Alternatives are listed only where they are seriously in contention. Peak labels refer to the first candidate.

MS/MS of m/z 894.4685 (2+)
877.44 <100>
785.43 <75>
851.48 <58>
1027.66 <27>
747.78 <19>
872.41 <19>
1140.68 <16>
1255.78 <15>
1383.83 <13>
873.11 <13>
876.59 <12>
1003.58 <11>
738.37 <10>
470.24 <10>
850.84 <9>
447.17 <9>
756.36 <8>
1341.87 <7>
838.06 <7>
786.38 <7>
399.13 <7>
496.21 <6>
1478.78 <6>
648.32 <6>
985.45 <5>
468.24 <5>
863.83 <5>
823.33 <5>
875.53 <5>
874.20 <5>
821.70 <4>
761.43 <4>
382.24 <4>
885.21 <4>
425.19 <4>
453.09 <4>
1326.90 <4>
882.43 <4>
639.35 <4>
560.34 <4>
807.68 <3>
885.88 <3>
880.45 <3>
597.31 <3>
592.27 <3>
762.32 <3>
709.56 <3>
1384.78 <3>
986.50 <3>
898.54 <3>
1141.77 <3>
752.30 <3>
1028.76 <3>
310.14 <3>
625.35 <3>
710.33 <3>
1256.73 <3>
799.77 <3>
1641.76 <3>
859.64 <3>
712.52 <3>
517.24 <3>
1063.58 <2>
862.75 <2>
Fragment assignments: y2 +YK (310.14); y3 +H (447.17); y4 +I (560.34); y6 +PQ (785.43); y7 +L (898.54); y8 +E (1027.66); y9 +L (1140.68); y10 +D (1255.78); y11 +A (1326.90); y12 +G (1383.83); y13++ +Q (756.36); y14++ +Y (838.06); b6 (648.32); b7 +L (761.43); b9 +EL (1003.58); b12 +PQI (1341.87); b13 +H (1478.78); b14 +Y (1641.76); y13-H2O++ (747.78); b8-H2O (872.41); b9-H2O (985.45); y6 13C (786.38); y8 13C (1028.76); y9 13C (1141.77); y10 13C (1256.73); y12 13C (1384.78)
Best candidate: IYQGADLELPQIHYK
Chance of being right: 0.99
PTMs: none
Calculated monoisotopic mass: 1786.9254 Da
Mass error: -1.6 ppm
Explained intensity: 46%
Protein: Surfactin synthase subunit 2 (srfAB, Q04747)
Residues: 1201-1215
Taxon: Bacillus subtilis
Measured neutral mass: 1786.922 Da

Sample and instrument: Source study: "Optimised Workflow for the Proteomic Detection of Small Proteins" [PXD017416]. Organism: Bacillus subtilis subsp. subtilis str. 168. Conditions of this sample: strain: 168 trp+; material: cells; extract: Lys-C digest; method: LTQ Orbitrap Elite, CID. Fragmented using CID. Fragment tolerance: 0.5 m/z.